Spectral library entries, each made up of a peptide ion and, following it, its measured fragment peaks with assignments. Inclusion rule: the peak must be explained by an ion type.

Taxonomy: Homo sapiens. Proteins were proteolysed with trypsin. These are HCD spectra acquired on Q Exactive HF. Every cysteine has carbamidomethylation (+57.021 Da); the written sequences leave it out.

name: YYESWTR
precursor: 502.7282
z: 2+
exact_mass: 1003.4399
msms:
- [74.061, 553, "Imm-T"]
- [84.045, 695, "Imm-E-H2O"]
- [102.055, 647, "Imm-E"]
- [112.087, 352, "Imm-R-NH3"]
- [136.076, 9999, "Imm-Y"]
- [158.092, 264, "y1-NH3"]
- [159.091, 890, "Imm-W"]
- [175.119, 1789, "y1"]
- [259.141, 279, "y2-NH3"]
- [276.166, 330, "y2"]
- [299.139, 3413, "a2"]
- [327.134, 459, "b2"]
- [549.279, 1830, "y4"]
- [660.310, 541, "y5-H2O"]
- [678.321, 3982, "y5"]
- [841.385, 1304, "y6"]
Assignment confidence: 99%